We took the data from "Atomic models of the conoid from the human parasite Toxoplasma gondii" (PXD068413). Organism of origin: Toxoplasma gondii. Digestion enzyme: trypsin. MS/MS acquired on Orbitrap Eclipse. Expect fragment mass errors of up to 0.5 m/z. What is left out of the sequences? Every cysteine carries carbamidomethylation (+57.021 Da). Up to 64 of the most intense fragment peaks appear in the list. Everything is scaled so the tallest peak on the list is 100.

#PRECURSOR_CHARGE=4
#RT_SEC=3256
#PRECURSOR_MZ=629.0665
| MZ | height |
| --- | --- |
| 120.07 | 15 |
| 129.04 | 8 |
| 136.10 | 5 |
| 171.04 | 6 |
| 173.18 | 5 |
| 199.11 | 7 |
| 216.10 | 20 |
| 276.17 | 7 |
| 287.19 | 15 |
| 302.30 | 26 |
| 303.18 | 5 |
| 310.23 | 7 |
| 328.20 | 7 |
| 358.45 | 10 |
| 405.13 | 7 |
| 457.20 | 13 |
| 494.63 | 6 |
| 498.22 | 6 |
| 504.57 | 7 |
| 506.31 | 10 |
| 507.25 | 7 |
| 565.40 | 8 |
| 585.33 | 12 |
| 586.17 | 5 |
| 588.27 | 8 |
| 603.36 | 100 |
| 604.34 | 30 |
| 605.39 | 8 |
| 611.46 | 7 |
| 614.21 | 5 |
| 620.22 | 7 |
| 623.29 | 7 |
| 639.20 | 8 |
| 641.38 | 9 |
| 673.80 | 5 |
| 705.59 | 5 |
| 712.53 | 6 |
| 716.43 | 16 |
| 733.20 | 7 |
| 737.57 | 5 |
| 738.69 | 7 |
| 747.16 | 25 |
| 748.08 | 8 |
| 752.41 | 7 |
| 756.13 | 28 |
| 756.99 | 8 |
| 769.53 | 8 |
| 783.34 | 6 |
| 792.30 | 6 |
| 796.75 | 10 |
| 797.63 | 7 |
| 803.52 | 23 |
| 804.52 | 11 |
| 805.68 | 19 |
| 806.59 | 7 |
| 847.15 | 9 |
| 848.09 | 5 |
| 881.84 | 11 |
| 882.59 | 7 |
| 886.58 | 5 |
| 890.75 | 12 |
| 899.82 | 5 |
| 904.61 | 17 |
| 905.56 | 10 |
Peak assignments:
120.07	immonium F
136.10	immonium Y
199.11	b2-NH3
216.10	b2
276.17	y2
287.19	b3
302.30	y5(2+)
506.31	y4
585.33	y5-H2O
586.17	y5-H2O isotope
588.27	b6
603.36	y5
604.34	y5 isotope
712.53	b13(2+)
716.43	y6
756.13	b14(2+)
803.52	y7
804.52	y7 isotope
805.68	b15(2+)
847.15	b16-H2O(2+)
886.58	y8-H2O
890.75	y16-H2O(2+) or b17-H2O(2+)
904.61	y8
905.56	y8 isotope
Suggested sequence: TNAADDKKPAYTFSVTSLPTEEK, very high, 99%
Formula: C110H173N27O40 | Calculated monoisotopic mass: 2512.2333 Da | Matched intensity: 58% | Backbone bonds with an ion: 11 of 22 | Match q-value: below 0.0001 | Protein's organism: Toxoplasma gondii | Neutral mass: 2512.237 Da